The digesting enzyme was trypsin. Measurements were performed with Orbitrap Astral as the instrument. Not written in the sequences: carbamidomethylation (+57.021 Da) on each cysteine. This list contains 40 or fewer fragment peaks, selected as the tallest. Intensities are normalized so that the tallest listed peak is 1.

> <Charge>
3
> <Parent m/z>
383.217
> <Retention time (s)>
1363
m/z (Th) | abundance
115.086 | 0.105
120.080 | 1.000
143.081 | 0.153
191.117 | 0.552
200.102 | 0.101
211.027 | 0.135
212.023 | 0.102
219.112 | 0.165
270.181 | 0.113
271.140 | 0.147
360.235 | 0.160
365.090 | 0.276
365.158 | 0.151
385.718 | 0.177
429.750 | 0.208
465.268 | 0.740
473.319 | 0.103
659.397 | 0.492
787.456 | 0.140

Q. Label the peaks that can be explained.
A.
y3 +GKR: 360.24
y4 +L: 473.32
y5 +W: 659.40
y6 +Q: 787.46
y7++ +A: 429.75
y8++ +A: 465.27
b2 +AF: 219.11
y6-NH3++: 385.72
a2: 191.12
int AA-CO: 115.09
int AA: 143.08
int AQ: 200.10
int AAQ: 271.14
imm F: 120.08

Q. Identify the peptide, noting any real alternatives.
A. AFAAQWLGKR
Posterior probability: 0.99
Alternatives: nothing close

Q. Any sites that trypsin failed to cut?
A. Uncut after K9; total 1.

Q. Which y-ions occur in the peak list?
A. y3, y4, y5, y6, y7 and y8.

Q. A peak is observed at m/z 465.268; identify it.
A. Peak m/z 465.268 -> y8++: the last 8 residues (AAQWLGKR), charge 2+.

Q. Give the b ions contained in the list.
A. b2.